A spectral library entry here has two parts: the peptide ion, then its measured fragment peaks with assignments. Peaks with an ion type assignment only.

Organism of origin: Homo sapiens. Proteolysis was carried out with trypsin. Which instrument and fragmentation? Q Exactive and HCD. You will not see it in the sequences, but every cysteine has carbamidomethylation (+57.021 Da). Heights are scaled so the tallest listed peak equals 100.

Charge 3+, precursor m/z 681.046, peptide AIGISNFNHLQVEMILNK
	147.114		12 y1
	157.135		100 a2
	185.131		32 b2
	242.154		33 b3
	243.146		6 y2-H2O
	244.132		7 y2-NH3
	261.160		37 y2
	487.331		7 y4
	618.352		5 y5
	661.356		5 y11-NH3 2+
	743.393		7 y12 2+
	747.401		11 y6
	800.414		9 y13 2+
	835.428		8 y14-NH3 2+
	843.943		23 y14 2+
	844.452		33 y14 2+ M+1
	846.464		10 y7
	920.481		8 y16-NH3 2+
	928.991		37 y16 2+
	974.518		7 y8
	1224.665		8 y10
Assignment confidence: 0.99

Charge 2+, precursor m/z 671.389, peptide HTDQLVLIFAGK
	110.073		60 imm H
	120.082		40 imm F
	129.103		52 y1-H2O
	147.114		13 y1
	186.126		44 y2-H2O
	204.137		19 y2
	239.117		16 b2
	275.176		18 y3
	404.224		9 b7 2+
	422.246		22 y4
	543.317		10 y10-H2O 2+
	595.292		100 b5
	648.398		8 y6
	662.388		24 p-H2O 2+
	662.881		12 p-NH3 2+
	694.359		11 b6
	807.431		18 b7
	920.524		15 b8
	1103.639		10 y10
	1204.687		8 y11
Assignment confidence: 0.99